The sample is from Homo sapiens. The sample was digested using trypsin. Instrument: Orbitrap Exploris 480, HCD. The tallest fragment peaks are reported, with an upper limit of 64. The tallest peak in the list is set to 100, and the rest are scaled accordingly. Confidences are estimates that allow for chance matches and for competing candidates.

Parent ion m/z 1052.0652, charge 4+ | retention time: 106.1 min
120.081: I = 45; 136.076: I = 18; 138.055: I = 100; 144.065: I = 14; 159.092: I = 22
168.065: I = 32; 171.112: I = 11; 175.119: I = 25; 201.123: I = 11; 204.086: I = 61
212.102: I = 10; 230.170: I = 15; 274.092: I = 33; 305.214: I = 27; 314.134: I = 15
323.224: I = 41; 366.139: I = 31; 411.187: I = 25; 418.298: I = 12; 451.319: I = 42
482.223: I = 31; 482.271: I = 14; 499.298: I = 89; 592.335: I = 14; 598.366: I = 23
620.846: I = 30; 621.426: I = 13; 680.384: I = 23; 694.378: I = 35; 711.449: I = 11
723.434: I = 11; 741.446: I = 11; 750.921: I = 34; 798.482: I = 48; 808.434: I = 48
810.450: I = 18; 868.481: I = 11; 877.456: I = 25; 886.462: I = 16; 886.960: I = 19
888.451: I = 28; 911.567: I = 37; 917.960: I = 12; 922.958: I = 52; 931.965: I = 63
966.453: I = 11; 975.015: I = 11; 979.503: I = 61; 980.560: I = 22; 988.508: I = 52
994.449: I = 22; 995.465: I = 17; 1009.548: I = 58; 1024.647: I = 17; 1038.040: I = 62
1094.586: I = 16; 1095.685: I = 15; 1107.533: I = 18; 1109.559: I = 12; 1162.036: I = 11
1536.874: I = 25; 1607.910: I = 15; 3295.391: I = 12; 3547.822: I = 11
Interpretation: (tmtpro)-GELLHSLEGFLDC(cam)SLVLPPTDAPSEQALLSLVPVQR, 99%
Theoretical neutral mass: 4204.2414 Da | Explained intensity: 58% | Backbone bonds with an ion: 20 of 35 | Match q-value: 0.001 | Protein match: Band 3 anion transport protein (SLC4A1, P02730) | Position in protein: 305-340 | Taxon: Homo sapiens | Neutral mass: 4204.232 Da | Order not fixed by the main ion series: G1-E8, P18-D21, P23-Q26, P33-Q35
Ions assigned:
mz,ion
499.30,y4
931.97,b14^2
1038.04,b16^2
979.50,b15-18^2
1009.55,y19^2
988.51,b15^2
922.96,b14-18^2
808.43,b12^2
798.48,y7
120.08,imm F
911.57,y8
694.38,b10^2
750.92,b11^2
482.22,int PPTDA
620.85,b9^2
888.45,b13^2
305.21,intact tag
175.12,y1
1536.87,y14
411.19,int PPTD
598.37,y5
1024.65,y9
1094.59,b17^2
1607.91,y15
314.13,int PTD
1095.69,y10
482.27,y4-17
592.34,b8^2
201.12,int SL
711.45,y6